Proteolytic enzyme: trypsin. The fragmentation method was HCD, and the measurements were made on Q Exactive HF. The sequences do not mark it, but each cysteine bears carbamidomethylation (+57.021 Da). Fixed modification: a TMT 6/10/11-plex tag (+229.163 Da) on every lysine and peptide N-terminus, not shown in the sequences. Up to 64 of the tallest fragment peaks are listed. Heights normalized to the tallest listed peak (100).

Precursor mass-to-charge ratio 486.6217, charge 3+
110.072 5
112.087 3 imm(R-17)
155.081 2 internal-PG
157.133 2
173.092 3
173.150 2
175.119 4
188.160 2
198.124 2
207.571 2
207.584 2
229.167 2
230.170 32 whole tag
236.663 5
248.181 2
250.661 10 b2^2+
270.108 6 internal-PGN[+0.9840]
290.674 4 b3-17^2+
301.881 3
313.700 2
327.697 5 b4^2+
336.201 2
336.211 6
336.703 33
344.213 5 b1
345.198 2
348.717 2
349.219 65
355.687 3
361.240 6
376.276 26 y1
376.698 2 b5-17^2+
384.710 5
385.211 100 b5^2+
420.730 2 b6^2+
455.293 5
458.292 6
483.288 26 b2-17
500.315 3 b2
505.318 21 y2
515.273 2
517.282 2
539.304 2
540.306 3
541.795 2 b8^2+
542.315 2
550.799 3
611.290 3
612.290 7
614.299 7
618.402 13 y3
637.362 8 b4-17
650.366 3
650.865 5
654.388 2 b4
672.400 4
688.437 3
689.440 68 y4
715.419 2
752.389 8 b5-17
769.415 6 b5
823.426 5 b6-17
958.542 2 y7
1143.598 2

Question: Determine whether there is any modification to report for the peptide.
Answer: Yes. The peptide carries the following: deamidation on N5.

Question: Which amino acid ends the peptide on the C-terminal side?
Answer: Lysine, i.e. K.

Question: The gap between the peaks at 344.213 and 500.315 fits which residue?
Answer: The separation is 156.102, consistent with arginine (R) at residue mass 156.101.

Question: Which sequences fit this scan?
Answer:
* NRPGN[+0.9840]ALEK, probability 99%

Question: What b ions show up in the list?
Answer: b1, b2, b4, b5, b6 and b8.

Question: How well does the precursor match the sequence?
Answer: Calculated m/z 486.6207 implies an error of +2.0 ppm.